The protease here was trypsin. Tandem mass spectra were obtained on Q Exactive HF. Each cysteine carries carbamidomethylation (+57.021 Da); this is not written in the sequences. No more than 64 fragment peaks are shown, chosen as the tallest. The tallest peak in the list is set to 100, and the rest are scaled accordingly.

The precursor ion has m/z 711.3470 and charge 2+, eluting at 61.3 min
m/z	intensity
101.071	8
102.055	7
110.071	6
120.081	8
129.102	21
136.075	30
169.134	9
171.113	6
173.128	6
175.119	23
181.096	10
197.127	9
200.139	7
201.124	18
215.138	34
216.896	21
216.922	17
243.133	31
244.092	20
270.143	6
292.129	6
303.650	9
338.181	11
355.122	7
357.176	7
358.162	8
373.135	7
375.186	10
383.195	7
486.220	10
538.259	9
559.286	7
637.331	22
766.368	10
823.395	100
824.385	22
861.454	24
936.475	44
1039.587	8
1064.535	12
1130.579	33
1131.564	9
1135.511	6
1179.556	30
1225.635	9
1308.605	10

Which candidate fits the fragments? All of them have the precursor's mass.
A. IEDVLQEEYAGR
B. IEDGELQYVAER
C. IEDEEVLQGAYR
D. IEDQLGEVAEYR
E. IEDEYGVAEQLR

D. Matching the b and y ions to the spectrum gives 6 for A, 8 for B, 7 for C, 13 for D and 6 for E.

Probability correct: 99%
Labelled peaks:
mz,ion
823.395,y7
936.475,y8
215.138,a2
243.133,b2
136.075,imm. Y
1179.556,y10
175.119,y1
637.331,y5
244.092,DQ internal
1064.535,y9
338.181,y2
486.220,b4
1308.605,y11
766.368,y6
538.259,y4
101.071,imm. Q
358.162,b3
373.135,EDQ internal
357.176,DQL internal
355.122,EDQ-H2O internal
102.055,imm. E
171.113,LG internal